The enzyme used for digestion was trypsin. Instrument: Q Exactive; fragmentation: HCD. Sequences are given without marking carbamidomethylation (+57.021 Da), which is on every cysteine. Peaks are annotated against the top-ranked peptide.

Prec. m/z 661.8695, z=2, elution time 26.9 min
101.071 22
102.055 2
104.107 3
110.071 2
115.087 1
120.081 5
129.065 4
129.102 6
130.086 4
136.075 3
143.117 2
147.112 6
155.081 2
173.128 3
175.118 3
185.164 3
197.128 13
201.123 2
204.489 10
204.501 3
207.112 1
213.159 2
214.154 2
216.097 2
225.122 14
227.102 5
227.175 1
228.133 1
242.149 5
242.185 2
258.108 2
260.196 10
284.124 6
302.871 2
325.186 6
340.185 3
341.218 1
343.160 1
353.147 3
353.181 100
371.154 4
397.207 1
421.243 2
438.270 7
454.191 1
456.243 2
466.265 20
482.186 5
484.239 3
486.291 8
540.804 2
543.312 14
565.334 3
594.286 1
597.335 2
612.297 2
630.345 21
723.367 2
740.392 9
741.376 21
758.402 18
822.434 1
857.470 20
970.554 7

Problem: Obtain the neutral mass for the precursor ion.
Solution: 1321.724 Da, the result of (m/z minus 1.00728) times 2.

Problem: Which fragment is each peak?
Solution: 101.07 [immonium Q], 102.06 [immonium E], 129.10 [y(1)-H2O], 130.09 [y(1)-NH3], 147.11 [y(1)], 155.08 [int(GP)], 185.16 [int(LV-CO)], 197.13 [a(2)], 207.11 [b(2)-H2O], 213.16 [int(LV)], 214.15 [int(IQ-CO)], 216.10 [int(QS)], 225.12 [b(2)], 227.10 [int(PE)], 228.13 [int(VQ)], 242.15 [int(IQ)], 242.19 [y(2)-H2O], 260.20 [y(2)], 284.12 [int(GPE)], 325.19 [a(3)], 340.19 [int(PEL)], 341.22 [int(QLV)], 353.18 [b(3)], 371.15 [int(SGPE)], 397.21 [int(GPEL)], 438.27 [a(4)], 466.27 [b(4)], 486.29 [y(4)], 540.80 [y(10)-H2O 2+], 543.31 [y(5)], 565.33 [b(5)], 630.35 [y(6)], 740.39 [y(7)-H2O], 741.38 [y(7)-NH3], 758.40 [y(7)], 857.47 [y(8)], 970.55 [y(9)]

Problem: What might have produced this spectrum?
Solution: {"[-17.0265]-QIQLVQSGPELK": "99%"}